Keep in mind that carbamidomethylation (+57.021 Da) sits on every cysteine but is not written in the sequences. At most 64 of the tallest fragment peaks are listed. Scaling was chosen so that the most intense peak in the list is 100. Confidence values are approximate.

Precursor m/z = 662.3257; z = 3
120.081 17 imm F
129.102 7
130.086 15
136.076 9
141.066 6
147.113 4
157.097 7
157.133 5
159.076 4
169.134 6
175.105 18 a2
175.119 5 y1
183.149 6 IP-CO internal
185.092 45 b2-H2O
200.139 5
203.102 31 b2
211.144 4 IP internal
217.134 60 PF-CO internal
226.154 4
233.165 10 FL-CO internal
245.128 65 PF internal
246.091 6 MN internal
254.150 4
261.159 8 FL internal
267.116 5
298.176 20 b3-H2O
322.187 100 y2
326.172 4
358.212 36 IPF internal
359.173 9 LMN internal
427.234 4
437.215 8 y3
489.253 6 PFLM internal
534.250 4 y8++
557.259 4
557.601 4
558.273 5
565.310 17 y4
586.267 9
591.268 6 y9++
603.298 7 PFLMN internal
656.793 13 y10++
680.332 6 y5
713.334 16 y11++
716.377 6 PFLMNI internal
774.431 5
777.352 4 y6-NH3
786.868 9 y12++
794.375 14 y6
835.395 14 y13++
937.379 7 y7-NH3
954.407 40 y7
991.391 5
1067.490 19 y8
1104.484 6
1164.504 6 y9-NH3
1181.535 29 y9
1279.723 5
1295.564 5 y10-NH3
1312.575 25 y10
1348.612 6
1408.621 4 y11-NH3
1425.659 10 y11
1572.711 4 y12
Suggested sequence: TTIPFLMNICNDKDFR - 99%
Modified residues: only the fixed ones
Elemental formula: C87H137N23O26S2
Calculated monoisotopic mass: 1983.9547 Da
Precursor error: +0.3 ppm
Share of listed intensity explained: 84%
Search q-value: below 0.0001
Residues the ladder does not order: none

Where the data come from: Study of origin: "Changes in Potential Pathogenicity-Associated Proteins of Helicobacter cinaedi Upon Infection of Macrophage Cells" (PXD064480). Source organism: Helicobacter cinaedi CCUG 18818 = ATCC BAA-847. The digestion used trypsin. Recorded on Q Exactive HF.